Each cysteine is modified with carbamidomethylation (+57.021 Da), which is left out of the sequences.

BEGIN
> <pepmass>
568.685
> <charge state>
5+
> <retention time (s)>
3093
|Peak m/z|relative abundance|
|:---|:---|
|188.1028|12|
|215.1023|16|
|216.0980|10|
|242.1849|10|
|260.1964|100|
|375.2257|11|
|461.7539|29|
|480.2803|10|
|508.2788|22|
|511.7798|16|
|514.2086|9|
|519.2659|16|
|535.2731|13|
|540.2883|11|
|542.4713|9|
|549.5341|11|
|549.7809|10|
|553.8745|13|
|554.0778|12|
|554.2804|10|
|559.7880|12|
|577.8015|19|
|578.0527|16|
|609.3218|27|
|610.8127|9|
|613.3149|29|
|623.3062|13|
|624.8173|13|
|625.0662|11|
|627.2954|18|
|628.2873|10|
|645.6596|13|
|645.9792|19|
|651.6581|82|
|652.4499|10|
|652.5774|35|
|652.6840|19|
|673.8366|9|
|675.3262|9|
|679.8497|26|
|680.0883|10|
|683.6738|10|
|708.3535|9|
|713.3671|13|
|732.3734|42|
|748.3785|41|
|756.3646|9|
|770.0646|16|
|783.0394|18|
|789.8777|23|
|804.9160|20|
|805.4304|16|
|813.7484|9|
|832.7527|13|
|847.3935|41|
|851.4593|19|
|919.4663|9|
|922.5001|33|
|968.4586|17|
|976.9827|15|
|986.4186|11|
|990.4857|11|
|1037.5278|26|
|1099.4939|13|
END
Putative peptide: NTQGMLK[GG]DTQLHLDDALRGQDDLK - 99%
Mods: a diglycine remnant of ubiquitin on K7 | Cleavages seen: 15 of 23 | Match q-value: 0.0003 | Protein match: Myosin-4 (Myh4, Q5SX39) | Protein positions: 1649-1672 | Taxon: Mus musculus | Order not fixed by the main ion series: N1-T2, T9-Q10, A16-R18, G19-D21, L23-K24
Fragment ions: 260.20 y2, 375.23 y3, 675.33 y6, 508.28 y9 2+, 623.31 y11 2+, 679.85 y12 2+, 748.38 y13 2+, 804.92 y14 2+, 919.47 y16 2+, 613.31 y16 3+, 976.98 y17 2+, 651.66 y17 3+, 732.37 y18 3+, 770.06 y19 3+, 813.75 y20 3+, 832.75 y21 3+, 216.10 b2, 242.18 y2-H2O, 968.46 y17-NH3 2+, 514.21 b5-H2O, 627.30 b6-H2O, 188.10 a2

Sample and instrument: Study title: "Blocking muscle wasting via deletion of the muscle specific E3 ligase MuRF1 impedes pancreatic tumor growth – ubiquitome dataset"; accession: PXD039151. Biological source: Mus musculus. Protein digestion was performed with trypsin. Acquired on Orbitrap Fusion Lumos with HCD.